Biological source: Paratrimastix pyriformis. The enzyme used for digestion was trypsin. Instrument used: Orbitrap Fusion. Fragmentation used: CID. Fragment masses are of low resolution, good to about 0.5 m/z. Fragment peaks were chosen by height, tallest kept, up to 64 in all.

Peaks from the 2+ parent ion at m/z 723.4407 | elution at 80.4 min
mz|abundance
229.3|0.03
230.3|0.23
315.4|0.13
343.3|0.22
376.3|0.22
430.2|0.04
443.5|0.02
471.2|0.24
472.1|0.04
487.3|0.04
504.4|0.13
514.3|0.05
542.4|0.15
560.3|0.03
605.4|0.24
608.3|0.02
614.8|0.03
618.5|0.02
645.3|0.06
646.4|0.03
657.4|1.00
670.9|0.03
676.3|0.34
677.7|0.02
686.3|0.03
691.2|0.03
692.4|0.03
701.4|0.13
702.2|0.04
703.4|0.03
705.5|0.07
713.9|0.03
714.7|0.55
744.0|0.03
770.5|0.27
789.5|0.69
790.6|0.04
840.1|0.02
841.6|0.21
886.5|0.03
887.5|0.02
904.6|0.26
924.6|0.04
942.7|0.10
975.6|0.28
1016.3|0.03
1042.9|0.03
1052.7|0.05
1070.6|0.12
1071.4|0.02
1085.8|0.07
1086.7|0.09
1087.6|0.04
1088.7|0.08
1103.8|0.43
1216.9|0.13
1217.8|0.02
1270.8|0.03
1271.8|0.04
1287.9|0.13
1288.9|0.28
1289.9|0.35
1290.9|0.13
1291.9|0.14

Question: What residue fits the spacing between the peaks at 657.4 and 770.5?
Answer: With a residue mass of 113.1, leucine or isoleucine (L/I) matches the gap of 113.1.

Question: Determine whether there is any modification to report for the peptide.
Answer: Yes, namely a TMT 6/10/11-plex tag on the N-terminus and a TMT 6/10/11-plex tag on K9.

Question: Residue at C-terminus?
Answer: K (lysine).

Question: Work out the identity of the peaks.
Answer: [(315.4, "a1"), (343.3, "b1"), (376.3, "y1"), (443.5, "a2"), (471.2, "b2"), (472.1, "b2 isotope"), (487.3, "y2-NH3"), (504.4, "y2"), (542.4, "b3"), (605.4, "y3"), (657.4, "b4"), (676.3, "y4"), (714.7, "prec-H2O 2+"), (770.5, "b5"), (789.5, "y5"), (790.6, "y5 isotope"), (841.6, "b6"), (886.5, "y6-H2O"), (904.6, "y6"), (924.6, "b7-H2O"), (942.7, "b7"), (975.6, "y7"), (1052.7, "b8-H2O"), (1070.6, "b8"), (1071.4, "b8 isotope"), (1085.8, "y8-H2O"), (1086.7, "y8-NH3"), (1087.6, "y8-NH3 isotope"), (1103.8, "y8")]

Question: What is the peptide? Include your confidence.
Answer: {"[TMT6plex]-IQADIATQK[TMT6plex]": "confident"}

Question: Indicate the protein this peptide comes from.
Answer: IQ calmodulin-binding motif protein (PAPYR_3315, A0ABQ8UPU4), residues 754 to 762.

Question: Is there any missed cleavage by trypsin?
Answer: Count: 0.

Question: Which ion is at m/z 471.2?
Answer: That's b2 at m/z 471.2, in other words the first 2 residues (IQ), charge 1+.